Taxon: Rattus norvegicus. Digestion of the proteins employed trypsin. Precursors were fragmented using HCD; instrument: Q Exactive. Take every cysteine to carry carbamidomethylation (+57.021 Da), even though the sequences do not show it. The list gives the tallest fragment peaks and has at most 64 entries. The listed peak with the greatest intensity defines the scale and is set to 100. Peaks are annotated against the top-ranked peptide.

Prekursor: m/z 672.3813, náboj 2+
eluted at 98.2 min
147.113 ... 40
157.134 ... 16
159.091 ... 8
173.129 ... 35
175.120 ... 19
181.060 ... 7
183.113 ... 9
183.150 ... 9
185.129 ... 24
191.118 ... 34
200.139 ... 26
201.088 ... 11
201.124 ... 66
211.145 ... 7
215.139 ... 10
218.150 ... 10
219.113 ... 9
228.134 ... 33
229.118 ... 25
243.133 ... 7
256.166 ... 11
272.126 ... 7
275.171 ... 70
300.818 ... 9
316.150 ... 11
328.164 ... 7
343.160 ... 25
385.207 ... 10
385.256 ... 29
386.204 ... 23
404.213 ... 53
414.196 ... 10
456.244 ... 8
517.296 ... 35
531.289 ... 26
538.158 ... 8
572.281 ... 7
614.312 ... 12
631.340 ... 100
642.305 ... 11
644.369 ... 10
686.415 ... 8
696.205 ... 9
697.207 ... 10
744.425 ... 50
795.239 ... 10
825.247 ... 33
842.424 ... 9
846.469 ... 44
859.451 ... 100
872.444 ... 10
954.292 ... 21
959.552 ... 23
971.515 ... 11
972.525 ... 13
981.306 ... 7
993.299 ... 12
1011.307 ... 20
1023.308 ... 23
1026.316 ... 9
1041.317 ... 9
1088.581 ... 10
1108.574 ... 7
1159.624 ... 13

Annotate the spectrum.
- 175.120: y1 +R
- 531.289: y5
- 644.369: y6 +L
- 846.469: y8 +TT
- 959.552: y9 +L
- 1159.624: y11 +AE
- 185.129: b2 +LA
- 256.166: b3 +A
- 385.207: b4 +E
- 386.204: y3-17
- 157.134: a2

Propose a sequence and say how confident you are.
LAAELTTLGAVER
Match confidence: 99%

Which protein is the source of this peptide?
Family with sequence similarity 98, member C (Fam98c, F1LQ27), residues 38 to 50.

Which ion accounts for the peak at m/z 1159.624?
The ion at m/z 1159.624 is y11, corresponding to the last 11 residues (AELTTLGAVER), charge 1+.